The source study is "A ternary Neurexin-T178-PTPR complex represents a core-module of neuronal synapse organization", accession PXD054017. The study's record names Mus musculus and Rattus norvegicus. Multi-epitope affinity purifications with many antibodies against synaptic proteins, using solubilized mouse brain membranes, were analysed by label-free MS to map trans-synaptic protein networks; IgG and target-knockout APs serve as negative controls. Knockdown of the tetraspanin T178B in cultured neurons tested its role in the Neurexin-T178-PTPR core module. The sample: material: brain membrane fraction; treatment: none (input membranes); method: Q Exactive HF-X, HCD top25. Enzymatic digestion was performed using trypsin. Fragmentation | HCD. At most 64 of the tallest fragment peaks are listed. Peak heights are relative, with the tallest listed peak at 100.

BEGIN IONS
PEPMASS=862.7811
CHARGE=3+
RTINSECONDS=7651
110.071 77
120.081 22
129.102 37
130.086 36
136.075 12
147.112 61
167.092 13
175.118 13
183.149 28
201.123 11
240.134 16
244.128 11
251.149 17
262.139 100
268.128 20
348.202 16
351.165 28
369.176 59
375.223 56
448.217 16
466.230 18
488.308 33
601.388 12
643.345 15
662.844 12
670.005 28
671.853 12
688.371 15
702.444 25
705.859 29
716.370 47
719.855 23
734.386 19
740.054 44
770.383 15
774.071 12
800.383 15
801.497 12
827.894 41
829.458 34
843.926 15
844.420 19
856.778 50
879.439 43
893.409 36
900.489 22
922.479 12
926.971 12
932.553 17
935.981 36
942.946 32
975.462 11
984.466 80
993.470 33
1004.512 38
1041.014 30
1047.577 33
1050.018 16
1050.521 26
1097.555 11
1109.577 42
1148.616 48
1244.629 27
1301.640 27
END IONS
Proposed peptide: Q[Ammonia-loss]GVTPLHLASQEGHTDMVTLLLDK - moderate
Fragment ions: immonium H = 110.07, y(1)-H2O = 129.10, y(1)-NH3 = 130.09, y(1) = 147.11, int(VT) = 201.12, a(3) = 240.13, y(2)-H2O = 244.13, int(LH) = 251.15, y(2) = 262.14, b(3) = 268.13, int(PLH) = 348.20, b(4)-H2O = 351.17, b(4) = 369.18, y(3) = 375.22, b(5)-H2O = 448.22, b(5) = 466.23, y(4) = 488.31, y(5) = 601.39, y(11)^2 = 643.35, y(12)-H2O^2 = 662.84, y(12)^2 = 671.85, a(7) = 688.37, y(6) = 702.44, b(7) = 716.37, b(14)^2 = 719.86, b(15)^2 = 770.38, y(7) = 801.50, b(16)^2 = 827.89, b(8) = 829.46, y(15)^2 = 843.93, y(15)^2 iso1 = 844.42, precursor-H2O^3 = 856.78, y(16)^2 = 879.44, b(17)^2 = 893.41, b(9) = 900.49, y(17)-H2O^2 = 926.97, y(8) = 932.55, y(17)^2 = 935.98, b(18)^2 = 942.95, b(19)-H2O^2 = 984.47, b(19)^2 = 993.47, y(18)^2 = 1004.51, b(20)-H2O^2 = 1041.01, y(9) = 1047.58, b(20)^2 = 1050.02, b(20)^2 iso1 = 1050.52, b(11)-H2O = 1097.56, y(20)^2 = 1109.58, y(10) = 1148.62, b(12) = 1244.63, b(13) = 1301.64